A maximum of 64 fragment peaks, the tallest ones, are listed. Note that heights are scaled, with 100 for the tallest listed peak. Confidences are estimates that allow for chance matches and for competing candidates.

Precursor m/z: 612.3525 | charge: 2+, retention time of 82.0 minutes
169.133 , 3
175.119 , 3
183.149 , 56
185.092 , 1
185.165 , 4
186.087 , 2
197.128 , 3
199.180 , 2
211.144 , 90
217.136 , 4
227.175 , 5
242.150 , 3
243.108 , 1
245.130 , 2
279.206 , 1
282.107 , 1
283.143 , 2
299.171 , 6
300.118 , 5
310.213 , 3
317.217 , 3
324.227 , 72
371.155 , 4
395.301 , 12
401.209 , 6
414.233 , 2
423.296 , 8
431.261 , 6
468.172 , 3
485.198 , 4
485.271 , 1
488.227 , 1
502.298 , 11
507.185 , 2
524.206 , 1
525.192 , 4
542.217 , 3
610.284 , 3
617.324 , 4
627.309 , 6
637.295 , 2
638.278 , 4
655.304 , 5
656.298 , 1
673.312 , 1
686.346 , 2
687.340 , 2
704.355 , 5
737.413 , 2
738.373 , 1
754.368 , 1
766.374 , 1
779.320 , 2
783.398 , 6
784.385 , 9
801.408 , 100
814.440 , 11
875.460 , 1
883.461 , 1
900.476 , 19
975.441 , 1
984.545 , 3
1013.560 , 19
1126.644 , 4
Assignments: y3 = 317.217, y4 = 431.261, y5 = 502.298, y6 = 617.324, y7 = 704.355, y8 = 801.408, y8++ = 401.209, y9 = 900.476, y10 = 1013.560, y11 = 1126.644, b2 = 211.144, b3 = 324.227, b4 = 423.296, y4-NH3 = 414.233, y5-NH3 = 485.271, y7-H2O = 686.346, y8-H2O = 783.398, y8-NH3 = 784.385, a2 = 183.149, a4 = 395.301, internal-VP-CO = 169.133, internal-PS = 185.092, internal-AN = 186.087, internal-VP = 197.128, internal-LL-CO = 199.180, internal-LL = 227.175, internal-ANG = 243.108, internal-PSD-H2O = 282.107, internal-PSD = 300.118, internal-LVP = 310.213, internal-PSDA = 371.155, internal-PSDAN = 485.198, internal-PSDANG = 542.217
Matches:
- PLLVPSDANGLK, secure
Calculated mass: 1222.6921 Da
Protein: TRAP transporter solute receptor, DctP family (SPO2628, Q5LQ68)
Protein positions: 159-170
Organism: Ruegeria pomeroyi
Order not shown by the fragments: G10-K12

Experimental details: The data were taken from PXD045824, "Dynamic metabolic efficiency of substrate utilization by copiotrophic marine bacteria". The study covers Alteromonas macleodii and Ruegeria pomeroyi DSS-3. Protein cleavage by trypsin. Measurements were performed with Orbitrap Fusion as the instrument.